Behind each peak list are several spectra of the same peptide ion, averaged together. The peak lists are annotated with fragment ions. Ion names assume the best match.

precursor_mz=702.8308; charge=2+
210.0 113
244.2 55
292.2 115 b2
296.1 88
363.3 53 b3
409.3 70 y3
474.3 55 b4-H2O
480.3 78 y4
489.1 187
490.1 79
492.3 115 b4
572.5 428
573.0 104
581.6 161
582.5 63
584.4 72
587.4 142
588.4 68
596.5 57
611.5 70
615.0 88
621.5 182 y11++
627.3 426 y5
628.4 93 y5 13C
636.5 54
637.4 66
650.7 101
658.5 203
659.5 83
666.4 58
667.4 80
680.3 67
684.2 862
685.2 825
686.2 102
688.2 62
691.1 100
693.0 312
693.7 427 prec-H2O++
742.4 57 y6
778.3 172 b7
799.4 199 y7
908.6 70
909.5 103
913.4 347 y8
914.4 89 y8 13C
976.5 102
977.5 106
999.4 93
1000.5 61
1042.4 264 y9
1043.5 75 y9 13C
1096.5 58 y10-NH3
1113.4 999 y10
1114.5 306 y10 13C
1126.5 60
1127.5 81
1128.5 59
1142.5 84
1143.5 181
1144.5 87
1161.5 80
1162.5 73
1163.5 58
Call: YKAENGDFASFR
Match confidence: firm
Bonds covered: 9 of 11
Source protein: Histidine-rich glycoprotein (Hrg, Q99PS8)
Protein positions: 163-174
Organism: Rattus norvegicus
Stretches of unproven order: S10-R12

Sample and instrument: The material is from Rattus norvegicus. Fragmentation was done with CID. Fragment m/z values are accurate only to about 0.5.